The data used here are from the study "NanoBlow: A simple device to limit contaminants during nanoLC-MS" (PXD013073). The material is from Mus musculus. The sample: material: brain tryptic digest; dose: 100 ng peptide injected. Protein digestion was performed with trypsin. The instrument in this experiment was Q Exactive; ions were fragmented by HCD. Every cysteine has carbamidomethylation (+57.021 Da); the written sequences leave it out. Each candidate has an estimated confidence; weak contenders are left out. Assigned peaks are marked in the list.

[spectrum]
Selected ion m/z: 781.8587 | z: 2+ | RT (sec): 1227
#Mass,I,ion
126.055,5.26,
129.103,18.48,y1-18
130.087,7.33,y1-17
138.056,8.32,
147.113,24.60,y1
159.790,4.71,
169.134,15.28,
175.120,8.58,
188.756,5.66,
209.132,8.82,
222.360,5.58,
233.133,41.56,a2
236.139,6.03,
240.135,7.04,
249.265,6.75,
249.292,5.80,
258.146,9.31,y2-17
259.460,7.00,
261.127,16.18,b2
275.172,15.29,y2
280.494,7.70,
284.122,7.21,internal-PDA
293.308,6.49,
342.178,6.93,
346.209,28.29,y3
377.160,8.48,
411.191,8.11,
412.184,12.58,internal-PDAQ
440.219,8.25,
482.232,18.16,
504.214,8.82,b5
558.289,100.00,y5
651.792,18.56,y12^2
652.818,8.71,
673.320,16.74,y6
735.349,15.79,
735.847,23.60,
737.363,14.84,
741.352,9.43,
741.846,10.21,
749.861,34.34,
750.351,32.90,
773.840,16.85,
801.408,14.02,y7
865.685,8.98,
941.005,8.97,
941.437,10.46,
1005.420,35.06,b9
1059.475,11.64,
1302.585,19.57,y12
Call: M[Oxidation]LGGEEEKDPDAQK
Match confidence: confident
Competing matches: none close
Intensity explained: 52%; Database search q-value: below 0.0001; Source protein: Complexin-2 (Cplx2, P84086); Position in protein: 19-32